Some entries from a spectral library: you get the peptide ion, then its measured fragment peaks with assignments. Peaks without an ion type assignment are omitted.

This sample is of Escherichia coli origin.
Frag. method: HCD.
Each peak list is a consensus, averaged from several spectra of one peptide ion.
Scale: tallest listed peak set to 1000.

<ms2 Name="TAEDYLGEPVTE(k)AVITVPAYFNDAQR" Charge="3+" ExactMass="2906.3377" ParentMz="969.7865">
<mz_array>302.137 332.164 374.217 417.163 541.261 562.216 580.229 590.795 603.289 913.423 984.461 1014.997 1081.514 1099.523 1108.031 1164.568 1180.582 1281.631 1394.712 1414.583 1513.654 1709.784 1826.858</mz_array>
<intensity_array>16 21 81 20 165 13 15 15 33 108 92 59 1000 19 91 34 81 156 62 21 39 17 18</intensity_array>
<assignment>"b_3" "internal PAY" "y_3" "b_4" "y_9^2+" "b_5-18" "b_5" "y_10^2+" "y_5" "y_7" "y_8" "y_18^2+" "y_9" "y_20-17^2+" "y_20^2+" "y_21^2+" "y_10" "y_11" "y_12" "b_13" "b_14" "b_16-18" "b_17"</assignment>
</ms2>
Certainty: 99%

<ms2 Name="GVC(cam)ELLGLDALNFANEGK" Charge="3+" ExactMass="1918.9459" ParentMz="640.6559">
<mz_array>147.114 204.136 286.141 315.168 357.179 399.228 447.223 518.261 665.331 762.349 779.373 892.463 963.496 1078.527</mz_array>
<intensity_array>278 333 523 156 165 170 400 482 554 173 1000 528 229 410</intensity_array>
<assignment>"y_1" "y_2" "internal GLD" "y_3-18" "internal GLDA" "internal LGLD" "y_4" "y_5" "y_6" "y_7-17" "y_7" "y_8" "y_9" "y_10"</assignment>
</ms2>
Certainty: 99%

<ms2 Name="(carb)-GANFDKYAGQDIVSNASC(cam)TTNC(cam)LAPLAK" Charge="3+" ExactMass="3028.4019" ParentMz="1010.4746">
<mz_array>200.141 201.125 202.084 211.146 218.152 273.122 282.184 286.117 301.117 331.237 372.148 428.290 433.186 499.328 597.253 605.764 612.414 822.351 839.377 847.899 893.385 910.412 1095.498 1193.498 1210.521 1323.613 1404.669 1422.673 1491.706</mz_array>
<intensity_array>40 61 68 58 220 61 88 137 111 40 40 1000 113 176 48 83 39 42 129 113 51 184 48 72 489 108 124 66 254</intensity_array>
<assignment>"y_2-18" "y_2-17" "internal SN" "internal PL" "y_2" "internal SNA" "internal LAP" "b_3" "internal GQD" "y_3" "internal AGQD" "y_4" "b_4" "y_5" "b_11-17^2+" "b_11^2+" "y_6" "b_7-17" "b_7" "b_16^2+" "b_8-17" "b_8" "b_10" "b_11-17" "b_11" "b_12" "b_13-18" "b_13" "b_14-18"</assignment>
</ms2>
Certainty: 99%